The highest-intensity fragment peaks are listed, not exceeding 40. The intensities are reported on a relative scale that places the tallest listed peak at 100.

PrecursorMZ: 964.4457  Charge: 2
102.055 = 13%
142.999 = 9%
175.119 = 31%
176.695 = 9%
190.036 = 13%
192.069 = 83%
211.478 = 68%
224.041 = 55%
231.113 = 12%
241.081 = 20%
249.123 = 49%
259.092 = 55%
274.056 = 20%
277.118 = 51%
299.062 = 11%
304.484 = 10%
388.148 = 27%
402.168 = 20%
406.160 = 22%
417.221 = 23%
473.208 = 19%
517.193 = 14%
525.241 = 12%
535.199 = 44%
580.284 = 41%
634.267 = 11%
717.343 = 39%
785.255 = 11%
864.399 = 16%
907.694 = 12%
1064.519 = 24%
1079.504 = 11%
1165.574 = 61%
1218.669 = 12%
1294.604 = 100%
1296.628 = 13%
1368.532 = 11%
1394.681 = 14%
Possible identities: {"EFEEVETVTFHYNQR": "99%"}
Formula: C86H122N22O29
Error: +1.1 ppm
Explained intensity: 60%
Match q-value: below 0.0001
From protein: 7-cyano-7-deazaguanine synthase (queC, O31675)
Position in protein: 26-40
Organism: Bacillus subtilis
Observed mass: 1926.877 Da
Residues the ladder does not order: E1-F2, V8-T9, N13-Q14
Matched peaks: 102.055 is a_1 | 175.119 is y_1 | 241.081 is internal EE-H2O | 249.123 is a_2 | 259.092 is internal EE | 277.118 is b_2 | 388.148 is b_3-H2O | 406.160 is b_3 | 417.221 is y_3 | 517.193 is b_4-H2O | 535.199 is b_4 | 580.284 is y_4 | 634.267 is b_5 | 717.343 is y_5 | 864.399 is y_6 | 1064.519 is y_8 | 1165.574 is y_9 | 1294.604 is y_10

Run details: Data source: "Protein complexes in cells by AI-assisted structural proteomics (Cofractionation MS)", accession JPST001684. Taxon: Bacillus subtilis subsp. subtilis str. 168. Sample details: strain: 168. The proteins had been digested by trypsin. Instrument | Q Exactive.